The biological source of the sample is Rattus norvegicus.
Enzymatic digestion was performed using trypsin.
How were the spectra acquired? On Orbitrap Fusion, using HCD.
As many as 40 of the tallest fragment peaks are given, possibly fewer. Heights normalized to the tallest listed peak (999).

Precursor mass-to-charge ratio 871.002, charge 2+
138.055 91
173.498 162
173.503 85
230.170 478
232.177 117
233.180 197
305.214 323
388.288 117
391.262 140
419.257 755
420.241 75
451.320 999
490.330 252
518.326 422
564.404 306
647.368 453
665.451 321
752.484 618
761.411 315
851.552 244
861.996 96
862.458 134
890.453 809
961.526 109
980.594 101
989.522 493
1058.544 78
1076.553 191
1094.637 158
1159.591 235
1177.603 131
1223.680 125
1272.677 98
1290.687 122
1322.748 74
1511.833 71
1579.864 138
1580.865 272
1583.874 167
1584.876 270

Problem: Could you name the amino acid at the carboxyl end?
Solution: Lysine (K)

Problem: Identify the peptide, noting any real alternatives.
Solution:
- [+304.2071]-NVENEVSTLK[+304.2071], 99%

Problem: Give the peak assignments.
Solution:
  451.320 y_1
  564.404 y_2
  665.451 y_3
  752.484 y_4
  851.552 y_5
  980.594 y_6
  1094.637 y_7
  1223.680 y_8
  1322.748 y_9
  419.257 b_1
  518.326 b_2
  647.368 b_3
  761.411 b_4
  890.453 b_5
  989.522 b_6
  1076.553 b_7
  1177.603 b_8
  1290.687 b_9
  1058.544 b_7-H2O
  1159.591 b_8-H2O
  1272.677 b_9-H2O
  391.262 a_1
  490.330 a_2
  862.458 a_5
  961.526 a_6
  861.996 p-H2O++
  305.214 tag ion

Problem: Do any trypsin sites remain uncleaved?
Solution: No, none.

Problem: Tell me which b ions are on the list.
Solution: b1, b2, b3, b4, b5, b6, b7, b8 and b9.

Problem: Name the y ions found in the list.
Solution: y1, y2, y3, y4, y5, y6, y7, y8 and y9.